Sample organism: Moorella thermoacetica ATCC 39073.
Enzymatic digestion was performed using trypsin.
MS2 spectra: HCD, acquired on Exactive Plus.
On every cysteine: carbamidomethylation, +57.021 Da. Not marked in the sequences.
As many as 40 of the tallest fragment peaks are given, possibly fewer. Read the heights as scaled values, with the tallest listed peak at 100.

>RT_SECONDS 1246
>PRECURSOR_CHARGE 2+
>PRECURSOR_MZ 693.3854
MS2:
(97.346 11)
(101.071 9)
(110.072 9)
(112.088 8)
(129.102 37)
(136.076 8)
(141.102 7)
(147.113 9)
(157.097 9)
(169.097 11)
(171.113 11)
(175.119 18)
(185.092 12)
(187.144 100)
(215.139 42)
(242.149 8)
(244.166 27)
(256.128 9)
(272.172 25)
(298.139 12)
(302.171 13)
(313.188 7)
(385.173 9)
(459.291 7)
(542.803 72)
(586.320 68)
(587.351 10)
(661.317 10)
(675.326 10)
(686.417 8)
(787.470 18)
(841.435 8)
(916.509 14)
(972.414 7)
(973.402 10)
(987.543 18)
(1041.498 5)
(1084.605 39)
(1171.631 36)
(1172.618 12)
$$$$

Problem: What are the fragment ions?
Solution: {"147.113": "y1+", "244.166": "y2+", "459.291": "y4+", "587.351": "y5+", "686.417": "y6+", "787.470": "y7+", "916.509": "y8+", "987.543": "y9+", "1084.605": "y10+", "542.803": "y10++", "1171.631": "y11+", "586.320": "y11++", "215.139": "b2+", "302.171": "b3+", "129.102": "y1-H2O+", "187.144": "a2+", "141.102": "internal PA-CO", "157.097": "internal SP-CO", "169.097": "internal PA", "185.092": "internal SP", "256.128": "internal SPA", "298.139": "internal PAE", "313.188": "internal SKP", "385.173": "internal SPAE", "101.071": "Q immonium"}

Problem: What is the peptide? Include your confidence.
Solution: TISPAETVQSKPK (0.99)

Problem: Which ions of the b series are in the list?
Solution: b2 and b3.

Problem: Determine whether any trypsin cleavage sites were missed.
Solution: There are none.